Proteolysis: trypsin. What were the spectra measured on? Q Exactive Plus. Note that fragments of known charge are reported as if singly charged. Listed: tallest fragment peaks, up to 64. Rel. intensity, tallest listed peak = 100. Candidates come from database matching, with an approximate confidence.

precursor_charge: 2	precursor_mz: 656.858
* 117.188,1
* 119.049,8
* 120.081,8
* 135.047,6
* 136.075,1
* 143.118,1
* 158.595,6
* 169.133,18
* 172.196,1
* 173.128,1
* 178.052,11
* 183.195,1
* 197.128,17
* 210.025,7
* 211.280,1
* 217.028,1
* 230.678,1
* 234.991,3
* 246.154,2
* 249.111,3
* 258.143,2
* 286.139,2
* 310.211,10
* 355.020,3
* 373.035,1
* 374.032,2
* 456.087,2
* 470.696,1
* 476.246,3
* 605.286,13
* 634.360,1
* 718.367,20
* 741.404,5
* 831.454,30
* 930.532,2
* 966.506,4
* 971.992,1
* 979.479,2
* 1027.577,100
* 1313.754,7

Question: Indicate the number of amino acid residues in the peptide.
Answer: Number of residues: 12.

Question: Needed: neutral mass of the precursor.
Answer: 1311.701 Da [(m/z − 1.00728) × 2].

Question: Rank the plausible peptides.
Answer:
#1 DGIPVLLETEAR (confidence 99%)

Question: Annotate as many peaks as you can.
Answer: 169.133 internal PV-CO; 197.128 internal PV; 246.154 y2; 258.143 a3; 286.139 b3; 310.211 internal IPV; 476.246 y4; 605.286 y5; 718.367 y6; 831.454 y7; 930.532 y8; 1027.577 y9

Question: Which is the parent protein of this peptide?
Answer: UPF0434 protein YcaR (ycaR, P0AAZ9), residues 40 to 51.

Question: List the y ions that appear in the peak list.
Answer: y2, y4, y5, y6, y7, y8 and y9.